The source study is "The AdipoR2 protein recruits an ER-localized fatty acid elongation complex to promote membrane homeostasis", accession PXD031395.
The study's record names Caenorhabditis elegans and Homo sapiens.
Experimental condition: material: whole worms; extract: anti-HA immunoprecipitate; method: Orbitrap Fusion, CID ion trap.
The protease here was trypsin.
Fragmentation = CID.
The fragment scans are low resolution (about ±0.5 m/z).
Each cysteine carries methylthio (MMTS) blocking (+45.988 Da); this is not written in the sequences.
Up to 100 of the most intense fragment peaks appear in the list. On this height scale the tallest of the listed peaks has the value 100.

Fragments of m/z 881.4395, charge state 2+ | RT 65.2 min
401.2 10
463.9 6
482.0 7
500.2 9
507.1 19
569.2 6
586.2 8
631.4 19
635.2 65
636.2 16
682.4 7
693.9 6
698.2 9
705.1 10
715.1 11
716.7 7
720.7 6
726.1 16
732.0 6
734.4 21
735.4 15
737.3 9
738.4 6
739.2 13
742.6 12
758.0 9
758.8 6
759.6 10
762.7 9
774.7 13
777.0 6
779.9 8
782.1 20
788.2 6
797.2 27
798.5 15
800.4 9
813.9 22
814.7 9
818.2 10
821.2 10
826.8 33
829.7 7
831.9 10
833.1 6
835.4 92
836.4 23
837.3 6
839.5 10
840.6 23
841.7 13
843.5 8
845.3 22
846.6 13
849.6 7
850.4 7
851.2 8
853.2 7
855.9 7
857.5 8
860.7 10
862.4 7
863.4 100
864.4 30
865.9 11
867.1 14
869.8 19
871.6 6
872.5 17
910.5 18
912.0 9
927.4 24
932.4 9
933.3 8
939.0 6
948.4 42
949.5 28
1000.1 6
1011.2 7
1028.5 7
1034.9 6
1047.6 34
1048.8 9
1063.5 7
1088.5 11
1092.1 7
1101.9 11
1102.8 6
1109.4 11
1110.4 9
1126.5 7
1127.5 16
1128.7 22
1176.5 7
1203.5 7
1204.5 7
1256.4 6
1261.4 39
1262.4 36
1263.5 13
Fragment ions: 507.1: y4, 635.2: y5, 734.4: y6, 835.4: y7, 948.4: y8, 1047.6: y9, 1176.5: y10, 586.2: b5, 715.1: b6, 927.4: b8, 1028.5: b9, 1127.5: b10, 569.2: b5-NH3, 698.2: b6-NH3, 797.2: b7-NH3, 1109.4: b10-H2O, 872.5: p-H2O 2+, 636.2: y5 iso1, 836.4: y7 iso1, 949.5: y8 iso1, 1110.4: b10-H2O iso1
ID: DLENNEVITVQNAFR
Match confidence: 99%
Other contenders: none in contention
Calculated mass: 1760.8693 Da; Error: -2.8 ppm; Share of listed intensity explained: 34%; Neutral mass: 1760.864 Da; Order taken from the database: D1-N5, N12-R15